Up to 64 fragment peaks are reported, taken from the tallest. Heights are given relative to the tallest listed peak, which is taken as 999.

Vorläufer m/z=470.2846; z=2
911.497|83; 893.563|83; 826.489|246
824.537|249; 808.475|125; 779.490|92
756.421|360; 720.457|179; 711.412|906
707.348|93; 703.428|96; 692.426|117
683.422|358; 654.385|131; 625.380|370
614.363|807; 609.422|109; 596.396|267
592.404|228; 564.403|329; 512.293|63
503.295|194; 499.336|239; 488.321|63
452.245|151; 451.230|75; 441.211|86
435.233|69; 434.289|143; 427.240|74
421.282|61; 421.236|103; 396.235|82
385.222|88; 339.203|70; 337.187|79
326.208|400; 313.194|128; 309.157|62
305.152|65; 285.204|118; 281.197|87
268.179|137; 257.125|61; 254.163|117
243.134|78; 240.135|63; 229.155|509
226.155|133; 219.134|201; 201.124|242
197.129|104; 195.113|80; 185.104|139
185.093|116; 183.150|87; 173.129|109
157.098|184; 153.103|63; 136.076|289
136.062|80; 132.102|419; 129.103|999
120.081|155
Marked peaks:
m/z 132.102: y1
m/z 229.155: y2
m/z 326.208: y3
m/z 824.537: y7
m/z 385.222: b3
m/z 614.363: b5
m/z 711.412: b6
m/z 808.475: b7
m/z 201.124: a2
m/z 683.422: a6
m/z 499.336: int(LRTK)
Top hit: DLRTKPPL
Match confidence: 98%
PTMs: none
Chemical formula: C42H74N12O12
Theoretical neutral mass: 938.5549 Da
Error: -0.3 ppm
Explained intensity: 36%
Backbone bonds with an ion: 5 of 7
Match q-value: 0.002
Order taken from the database: L2-R3, T4-K5

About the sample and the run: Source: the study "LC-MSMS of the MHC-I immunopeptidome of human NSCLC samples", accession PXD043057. The specimen is from Homo sapiens. Sample conditions: material: lung tumor tissue; clinical group: non-small cell lung carcinoma; extract: MHC class I immunoprecipitation (W6/32), eluted peptides. Digestion enzyme: none used. For these measurements the instrument was orbitrap.